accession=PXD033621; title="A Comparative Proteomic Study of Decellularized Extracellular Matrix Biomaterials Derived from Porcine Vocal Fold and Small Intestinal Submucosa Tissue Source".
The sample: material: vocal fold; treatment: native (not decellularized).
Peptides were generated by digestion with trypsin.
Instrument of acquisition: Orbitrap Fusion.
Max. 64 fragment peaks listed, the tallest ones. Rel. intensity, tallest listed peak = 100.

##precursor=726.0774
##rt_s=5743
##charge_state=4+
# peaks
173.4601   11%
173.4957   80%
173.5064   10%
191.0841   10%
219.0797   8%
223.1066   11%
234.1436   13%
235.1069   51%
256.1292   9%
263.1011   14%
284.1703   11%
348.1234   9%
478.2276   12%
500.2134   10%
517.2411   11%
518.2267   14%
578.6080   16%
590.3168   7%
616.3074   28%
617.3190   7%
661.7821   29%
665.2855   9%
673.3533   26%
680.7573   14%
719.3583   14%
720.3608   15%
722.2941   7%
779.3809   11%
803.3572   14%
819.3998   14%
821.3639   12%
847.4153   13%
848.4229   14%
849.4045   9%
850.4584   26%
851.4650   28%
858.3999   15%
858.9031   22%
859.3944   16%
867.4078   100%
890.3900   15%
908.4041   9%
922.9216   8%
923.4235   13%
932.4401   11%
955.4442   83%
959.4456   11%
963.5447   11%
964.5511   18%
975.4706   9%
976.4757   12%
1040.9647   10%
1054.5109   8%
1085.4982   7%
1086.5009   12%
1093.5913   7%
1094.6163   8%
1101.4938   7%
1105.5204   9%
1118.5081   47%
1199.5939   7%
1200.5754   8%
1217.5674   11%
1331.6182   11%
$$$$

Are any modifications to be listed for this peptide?
Yes, the peptide carries carboxymethylation on C20.

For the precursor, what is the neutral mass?
By the relation M = (m/z − 1.00728) × 4, M is 2900.280 Da.

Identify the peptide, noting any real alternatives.
DFSSVEGVSMEPGTFNVYPC(cm)YHLHK, 0.99

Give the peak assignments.
191.0841 [internal-SM-CO], 219.0797 [internal-SM], 235.1069 [a2], 256.1292 [internal-PGT], 263.1011 [b2], 284.1703 [y2], 348.1234 [internal-SME], 478.2276 [y7^2], 517.2411 [internal-PGTFN], 518.2267 [b5-H2O], 578.6080 [y14^3], 616.3074 [internal-PGTFNV], 665.2855 [b6], 722.2941 [b7], 803.3572 [b8-H2O], 821.3639 [b8], 858.3999 [y6], 858.9031 [y14-NH3^2], 867.4078 [y14^2], 890.3900 [b9-H2O], 908.4041 [b9], 922.9216 [y15-H2O^2], 923.4235 [y15-NH3^2], 955.4442 [y7], 1040.9647 [y17^2], 1101.4938 [y8-NH3], 1118.5081 [y8], 1217.5674 [y9], 1331.6182 [y10]

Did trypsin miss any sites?
Count: 0.